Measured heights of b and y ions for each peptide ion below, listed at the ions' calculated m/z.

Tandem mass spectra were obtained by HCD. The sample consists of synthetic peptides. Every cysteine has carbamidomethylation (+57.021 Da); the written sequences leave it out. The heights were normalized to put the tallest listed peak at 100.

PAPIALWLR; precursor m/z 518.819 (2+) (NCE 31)
mz=169.097 h=33 ion=b(2)
mz=175.119 h=6 ion=y(1)
mz=266.150 h=3 ion=b(3)
mz=288.203 h=3 ion=y(2)
mz=379.234 h=2 ion=b(4)
mz=434.774 h=100 ion=y(7)²⁺
mz=450.271 h=2 ion=b(5)
mz=470.292 h=6 ion=y(8)²⁺
mz=474.282 h=11 ion=y(3)
mz=587.366 h=14 ion=y(4)
mz=658.404 h=62 ion=y(5)
mz=771.488 h=19 ion=y(6)
mz=868.540 h=74 ion=y(7)
mz=939.577 h=10 ion=y(8)

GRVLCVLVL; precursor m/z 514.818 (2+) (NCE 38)
mz=132.102 h=24 ion=y(1)
mz=214.130 h=4 ion=b(2)
mz=231.170 h=22 ion=y(2)
mz=293.660 h=19 ion=b(5)²⁺
mz=343.194 h=4 ion=b(6)²⁺
mz=426.282 h=10 ion=b(4)
mz=586.313 h=54 ion=b(5)
mz=685.381 h=100 ion=b(6)
mz=798.465 h=83 ion=b(7)
mz=897.534 h=10 ion=b(8)

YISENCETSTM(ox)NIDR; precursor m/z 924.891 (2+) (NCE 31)
mz=175.119 h=52 ion=y(1)
mz=277.155 h=97 ion=b(2)
mz=290.146 h=85 ion=y(2)
mz=364.187 h=36 ion=b(3)
mz=517.273 h=66 ion=y(4)
mz=765.356 h=44 ion=y(6)
mz=852.388 h=100 ion=y(7)
mz=953.436 h=88 ion=y(8)
mz=1082.478 h=70 ion=y(9)
mz=1242.509 h=79 ion=y(10)
mz=1356.552 h=71 ion=y(11)
mz=1572.626 h=96 ion=y(13)

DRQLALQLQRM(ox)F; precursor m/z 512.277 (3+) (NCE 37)
mz=166.086 h=8 ion=y(1)
mz=200.601 h=1 ion=b(3)²⁺
mz=257.143 h=2 ion=b(4)²⁺
mz=272.135 h=6 ion=b(2)
mz=292.661 h=6 ion=b(5)²⁺
mz=299.144 h=1 ion=y(4)²⁺
mz=313.122 h=1 ion=y(2)
mz=349.203 h=2 ion=b(6)²⁺
mz=355.686 h=1 ion=y(5)²⁺
mz=400.194 h=25 ion=b(3)
mz=469.223 h=9 ion=y(3)
mz=513.278 h=40 ion=b(4)
mz=584.315 h=100 ion=b(5)
mz=597.281 h=27 ion=y(4)
mz=611.854 h=5 ion=b(10)²⁺
mz=685.372 h=1 ion=b(11)²⁺
mz=697.399 h=36 ion=b(6)
mz=710.365 h=25 ion=y(5)
mz=825.458 h=19 ion=b(7)
mz=838.424 h=10 ion=y(6)
mz=938.542 h=1 ion=b(8)
mz=951.508 h=2 ion=y(7)

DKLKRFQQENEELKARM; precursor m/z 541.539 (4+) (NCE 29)
mz=150.058 h=2 ion=y(1)
mz=244.129 h=10 ion=b(2)
mz=253.149 h=5 ion=y(4)²⁺
mz=306.159 h=1 ion=y(2)
mz=309.691 h=41 ion=y(5)²⁺
mz=321.208 h=1 ion=b(5)²⁺
mz=357.213 h=5 ion=b(3)
mz=374.213 h=7 ion=y(6)²⁺
mz=377.197 h=21 ion=y(3)
mz=429.898 h=1 ion=b(10)³⁺
mz=438.734 h=1 ion=y(7)²⁺
mz=458.772 h=1 ion=b(7)²⁺
mz=472.913 h=3 ion=b(11)³⁺
mz=495.755 h=3 ion=y(8)²⁺
mz=505.292 h=24 ion=y(4)
mz=515.927 h=3 ion=b(12)³⁺
mz=553.621 h=1 ion=b(13)³⁺
mz=560.277 h=9 ion=y(9)²⁺
mz=560.283 h=9 ion=y(13)³⁺
mz=587.322 h=6 ion=b(9)²⁺
mz=602.981 h=43 ion=y(14)³⁺
mz=618.376 h=12 ion=y(5)
mz=624.306 h=2 ion=y(10)²⁺
mz=640.676 h=100 ion=y(15)³⁺
mz=644.344 h=9 ion=b(10)²⁺
mz=683.374 h=1 ion=y(16)³⁺
mz=708.865 h=21 ion=b(11)²⁺
mz=747.418 h=2 ion=y(6)
mz=761.870 h=2 ion=y(12)²⁺
mz=773.386 h=35 ion=b(12)²⁺
mz=829.928 h=6 ion=b(13)²⁺

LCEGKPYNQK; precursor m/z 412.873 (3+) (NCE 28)
mz=147.113 h=8 ion=y(1)
mz=274.122 h=12 ion=b(2)
mz=275.171 h=3 ion=y(2)
mz=294.644 h=1 ion=b(5)²⁺
mz=325.169 h=9 ion=y(5)²⁺
mz=389.214 h=7 ion=y(3)
mz=389.216 h=7 ion=y(6)²⁺
mz=417.727 h=8 ion=y(7)²⁺
mz=482.248 h=20 ion=y(8)²⁺
mz=552.278 h=4 ion=y(4)
mz=562.264 h=100 ion=y(9)²⁺
mz=649.330 h=49 ion=y(5)
mz=777.425 h=2 ion=y(6)
mz=834.447 h=10 ion=y(7)
mz=963.489 h=1 ion=y(8)